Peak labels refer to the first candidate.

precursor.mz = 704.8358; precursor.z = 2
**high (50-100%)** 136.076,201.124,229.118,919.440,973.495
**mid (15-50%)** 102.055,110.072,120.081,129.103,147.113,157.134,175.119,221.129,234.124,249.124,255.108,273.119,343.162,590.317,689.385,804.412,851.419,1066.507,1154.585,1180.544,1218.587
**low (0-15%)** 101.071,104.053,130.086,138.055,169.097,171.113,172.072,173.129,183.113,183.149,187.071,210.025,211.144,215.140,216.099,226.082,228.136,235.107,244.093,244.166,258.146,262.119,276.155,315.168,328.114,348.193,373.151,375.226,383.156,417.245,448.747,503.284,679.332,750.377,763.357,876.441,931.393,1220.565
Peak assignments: 147.113 y1; 276.155 y2; 375.226 y3; 503.284 y4; 590.317 y5; 689.385 y6; 804.412 y7; 919.440 y8; 1066.507 y9; 1180.544 y10; 229.118 b2; 343.162 b3; 129.103 y1-H2O; 130.086 y1-NH3; 258.146 y2-H2O; 201.124 a2; 315.168 a3; 101.071 immonium Q; 102.055 immonium E; 120.081 immonium F
Top candidate: VENFDDVSQVEK (0.99)
Elemental formula: C60H93N15O24
Calculated monoisotopic mass: 1407.6518 Da
Precursor error: +3.7 ppm
Backbone bonds with an ion: 10 of 11
From protein: Tubulin-specific chaperone, putative (Tb10.61.2930, Q388K4)
Taxon: Trypanosoma brucei
Measured neutral mass: 1407.657 Da
Residues the ladder does not order: V1-E2

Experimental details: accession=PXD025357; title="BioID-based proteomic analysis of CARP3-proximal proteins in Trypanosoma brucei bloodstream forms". Species: Trypanosoma brucei. The digesting enzyme was trypsin. Data acquired on Q Exactive. These are deconvoluted peaks, so an ion of higher charge, the precursor included, can appear at its 1+ m/z.